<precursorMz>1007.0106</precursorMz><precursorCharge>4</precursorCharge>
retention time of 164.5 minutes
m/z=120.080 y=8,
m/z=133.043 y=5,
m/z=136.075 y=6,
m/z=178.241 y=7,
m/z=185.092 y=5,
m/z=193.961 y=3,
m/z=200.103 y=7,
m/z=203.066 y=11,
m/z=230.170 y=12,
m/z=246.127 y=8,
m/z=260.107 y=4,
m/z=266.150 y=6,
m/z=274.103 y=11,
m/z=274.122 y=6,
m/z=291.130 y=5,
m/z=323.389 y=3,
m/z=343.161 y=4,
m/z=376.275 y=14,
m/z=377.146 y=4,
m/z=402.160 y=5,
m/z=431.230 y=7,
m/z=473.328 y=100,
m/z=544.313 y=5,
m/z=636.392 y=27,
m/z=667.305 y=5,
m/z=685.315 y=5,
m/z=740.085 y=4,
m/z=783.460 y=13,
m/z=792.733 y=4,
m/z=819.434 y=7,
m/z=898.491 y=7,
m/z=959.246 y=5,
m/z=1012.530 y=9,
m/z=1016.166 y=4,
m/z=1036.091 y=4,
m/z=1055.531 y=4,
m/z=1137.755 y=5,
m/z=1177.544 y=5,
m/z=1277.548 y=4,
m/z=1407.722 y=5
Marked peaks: {"y1": 376.275, "y2": 473.328, "y3": 636.392, "y4": 783.460, "y5": 898.491, "y6": 1012.530, "b2": 203.066, "b3": 274.103, "b4": 402.160, "b7": 685.315, "b7-H2O": 667.305, "int PS": 185.092, "int AQ": 200.103, "int C(cam)I-CO": 246.127, "int VC(cam)": 260.107, "int C(cam)I": 274.122, "int LND": 343.161, "int NDF": 377.146, "int PSVF": 431.230, "int PSVFL": 544.313, "imm(F)": 120.080, "imm(C(cam))": 133.043, "imm(Y)": 136.075, "cleaved tag": 230.170}
Top candidate: SDAQPSVFLFQPSLDELHTGSASIVC(cam)ILNDFYPK(tmt)
Match confidence: highly likely
Modified residues: carbamidomethylation on C26 and a TMT 6/10/11-plex tag on K34
Chemical formula: C180[13C]4H279N42[15N]O56S
Theoretical neutral mass: 4024.0131 Da
Precursor mass error: +0.0 ppm
Matched intensity: 79%
Precursor neutral mass: 4024.013 Da

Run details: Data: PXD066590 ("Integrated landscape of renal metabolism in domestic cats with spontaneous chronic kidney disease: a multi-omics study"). The sample analysed here came from Felis catus. Protease: trypsin. Instrument | Orbitrap Fusion Lumos.